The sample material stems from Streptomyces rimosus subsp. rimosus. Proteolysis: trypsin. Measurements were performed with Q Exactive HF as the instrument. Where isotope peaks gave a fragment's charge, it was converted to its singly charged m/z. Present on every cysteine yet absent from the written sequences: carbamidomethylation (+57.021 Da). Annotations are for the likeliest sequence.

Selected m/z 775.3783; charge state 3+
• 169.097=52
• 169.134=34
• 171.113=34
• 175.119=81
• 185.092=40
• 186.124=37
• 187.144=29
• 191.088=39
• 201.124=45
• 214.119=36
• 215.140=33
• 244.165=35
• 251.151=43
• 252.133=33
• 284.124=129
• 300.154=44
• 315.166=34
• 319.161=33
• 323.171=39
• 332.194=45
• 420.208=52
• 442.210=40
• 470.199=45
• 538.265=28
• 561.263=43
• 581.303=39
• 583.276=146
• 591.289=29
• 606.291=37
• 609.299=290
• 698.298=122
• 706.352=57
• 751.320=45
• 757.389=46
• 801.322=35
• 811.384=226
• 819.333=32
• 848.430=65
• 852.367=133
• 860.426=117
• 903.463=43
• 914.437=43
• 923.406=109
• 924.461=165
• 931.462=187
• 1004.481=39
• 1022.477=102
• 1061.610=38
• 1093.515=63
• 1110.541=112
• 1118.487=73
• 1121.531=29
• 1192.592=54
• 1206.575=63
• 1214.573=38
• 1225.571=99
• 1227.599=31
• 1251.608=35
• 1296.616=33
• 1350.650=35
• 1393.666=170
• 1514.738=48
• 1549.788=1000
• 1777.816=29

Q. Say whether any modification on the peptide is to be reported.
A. No modification to report.

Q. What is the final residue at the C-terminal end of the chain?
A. K, that is, lysine.

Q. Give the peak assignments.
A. 251.151: b2+ | 252.133: internal PPG | 284.124: internal DAP | 319.161: y3+ | 323.171: internal APPG | 420.208: y4+ | 538.265: b5+ | 581.303: a6+ | 583.276: y5+ | 591.289: b6-H2O+ | 609.299: b6+ | 698.298: y6+ | 706.352: b7+ | 811.384: y7+ | 860.426: b9+ | 903.463: a10+ | 924.461: y8+ | 931.462: b10+ | 1093.515: y9-NH3+ | 1110.541: y9+ | 1214.573: b13+ | 1225.571: y10+ | 1296.616: y11+ | 1393.666: y12+

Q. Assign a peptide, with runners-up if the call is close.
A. LHATDAPPGAPADWLLDYTGDK - confident